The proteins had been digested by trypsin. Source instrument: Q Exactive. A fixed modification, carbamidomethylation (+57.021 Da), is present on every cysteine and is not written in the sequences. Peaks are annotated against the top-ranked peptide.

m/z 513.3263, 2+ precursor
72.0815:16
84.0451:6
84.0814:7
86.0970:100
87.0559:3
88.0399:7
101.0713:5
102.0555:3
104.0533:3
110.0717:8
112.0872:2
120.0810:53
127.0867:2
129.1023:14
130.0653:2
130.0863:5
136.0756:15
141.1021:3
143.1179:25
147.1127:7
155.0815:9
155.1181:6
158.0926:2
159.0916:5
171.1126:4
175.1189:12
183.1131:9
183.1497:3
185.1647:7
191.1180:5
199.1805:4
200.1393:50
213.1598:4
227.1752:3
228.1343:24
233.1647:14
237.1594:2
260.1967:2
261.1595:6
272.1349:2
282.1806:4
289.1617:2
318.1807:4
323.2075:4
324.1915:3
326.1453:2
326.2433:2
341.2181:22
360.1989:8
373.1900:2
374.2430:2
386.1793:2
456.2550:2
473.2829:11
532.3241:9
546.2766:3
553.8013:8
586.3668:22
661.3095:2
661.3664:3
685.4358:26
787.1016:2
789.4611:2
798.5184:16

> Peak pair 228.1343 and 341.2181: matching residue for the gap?
The difference is 113.0838, which corresponds to leucine or isoleucine (L/I), residue mass 113.0841.

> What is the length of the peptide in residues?
The peptide has 9 residues.

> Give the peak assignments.
175.1189 = y1 +R; 289.1617 = y2 +N; 360.1989 = y3 +A; 473.2829 = y4 +L; 586.3668 = y5 +L; 685.4358 = y6 +V; 798.5184 = y7 +L; 228.1343 = b2 +NL; 341.2181 = b3 +L; 158.0926 = y1-NH3; 272.1349 = y2-NH3; 456.2550 = y4-NH3; 323.2075 = b3-H2O; 324.1915 = b3-NH3; 87.0559 = a1; 200.1393 = a2; 185.1647 = LV-CO internal; 199.1805 = LL-CO internal; 213.1598 = LV internal; 227.1752 = LL internal; 326.2433 = LLV internal; 72.0815 = Imm-V; 86.0970 = Imm-L/I; 112.0872 = Imm-R-NH3

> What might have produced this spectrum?
NLLVLLANR - 99%